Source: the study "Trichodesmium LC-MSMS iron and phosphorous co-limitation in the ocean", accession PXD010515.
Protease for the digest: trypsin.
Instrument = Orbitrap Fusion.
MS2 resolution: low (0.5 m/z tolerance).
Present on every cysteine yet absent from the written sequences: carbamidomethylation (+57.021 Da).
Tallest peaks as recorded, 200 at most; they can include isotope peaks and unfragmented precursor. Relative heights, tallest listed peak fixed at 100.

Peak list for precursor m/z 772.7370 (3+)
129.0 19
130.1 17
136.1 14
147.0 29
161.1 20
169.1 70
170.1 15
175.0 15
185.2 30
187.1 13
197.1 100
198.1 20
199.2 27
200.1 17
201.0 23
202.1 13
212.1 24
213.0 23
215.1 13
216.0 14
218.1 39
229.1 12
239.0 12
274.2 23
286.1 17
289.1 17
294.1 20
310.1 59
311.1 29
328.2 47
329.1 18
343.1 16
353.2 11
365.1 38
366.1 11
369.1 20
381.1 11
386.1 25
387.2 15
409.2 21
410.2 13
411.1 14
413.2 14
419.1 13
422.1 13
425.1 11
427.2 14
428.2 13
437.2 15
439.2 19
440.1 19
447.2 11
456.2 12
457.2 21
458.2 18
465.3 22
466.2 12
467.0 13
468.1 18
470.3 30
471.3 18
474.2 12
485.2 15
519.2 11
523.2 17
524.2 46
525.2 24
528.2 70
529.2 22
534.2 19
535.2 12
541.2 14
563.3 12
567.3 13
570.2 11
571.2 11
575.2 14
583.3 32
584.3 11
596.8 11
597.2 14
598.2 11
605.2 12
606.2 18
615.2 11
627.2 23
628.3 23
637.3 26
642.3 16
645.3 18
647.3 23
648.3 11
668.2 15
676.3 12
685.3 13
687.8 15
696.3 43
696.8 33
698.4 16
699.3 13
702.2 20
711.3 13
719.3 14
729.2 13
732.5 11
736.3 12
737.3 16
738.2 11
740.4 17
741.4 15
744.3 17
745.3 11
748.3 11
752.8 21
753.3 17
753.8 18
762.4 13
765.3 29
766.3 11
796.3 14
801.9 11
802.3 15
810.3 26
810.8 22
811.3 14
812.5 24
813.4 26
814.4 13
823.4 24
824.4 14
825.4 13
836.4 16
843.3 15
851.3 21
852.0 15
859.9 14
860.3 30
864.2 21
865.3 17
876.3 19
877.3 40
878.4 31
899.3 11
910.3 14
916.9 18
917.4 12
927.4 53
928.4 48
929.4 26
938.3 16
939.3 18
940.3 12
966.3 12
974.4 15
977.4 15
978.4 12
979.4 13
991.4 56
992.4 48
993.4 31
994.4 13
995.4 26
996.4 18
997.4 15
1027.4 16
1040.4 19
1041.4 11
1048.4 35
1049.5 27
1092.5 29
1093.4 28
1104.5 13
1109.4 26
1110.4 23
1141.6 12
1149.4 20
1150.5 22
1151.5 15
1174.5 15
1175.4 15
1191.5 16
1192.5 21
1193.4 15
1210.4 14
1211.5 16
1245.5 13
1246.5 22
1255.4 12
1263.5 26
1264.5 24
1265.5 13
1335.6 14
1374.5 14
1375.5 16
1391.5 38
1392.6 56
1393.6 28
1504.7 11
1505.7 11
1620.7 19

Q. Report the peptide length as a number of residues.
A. Residues: 22.

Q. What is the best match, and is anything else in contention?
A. SSNPVIVDIGANTGNHLVYFAK [very high]

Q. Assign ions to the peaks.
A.
147.0 → y1
218.1 → y2
365.1 → y3
528.2 → y4
627.2 → y5
740.4 → y6
877.3 → y7
991.4 → y8
1048.4 → y9
1263.5 → y11
1391.5 → y13
696.3 → y13(2+)
1504.7 → y14
752.8 → y14(2+)
810.3 → y15(2+)
859.9 → y16(2+)
175.0 → b2
289.1 → b3
386.1 → b4
485.2 → b5
129.0 → y1-H2O
201.0 → y2-NH3
974.4 → y8-NH3
468.1 → b5-NH3
136.1 → immonium Y
366.1 → y3 isotope
529.2 → y4 isotope
1049.5 → y9 isotope
1264.5 → y11 isotope
1505.7 → y14 isotope

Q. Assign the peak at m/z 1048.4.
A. You are looking at y9 at m/z 1048.4, which corresponds to the last 9 residues (GNHLVYFAK), charge 1+.

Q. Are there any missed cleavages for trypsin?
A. The peptide contains none.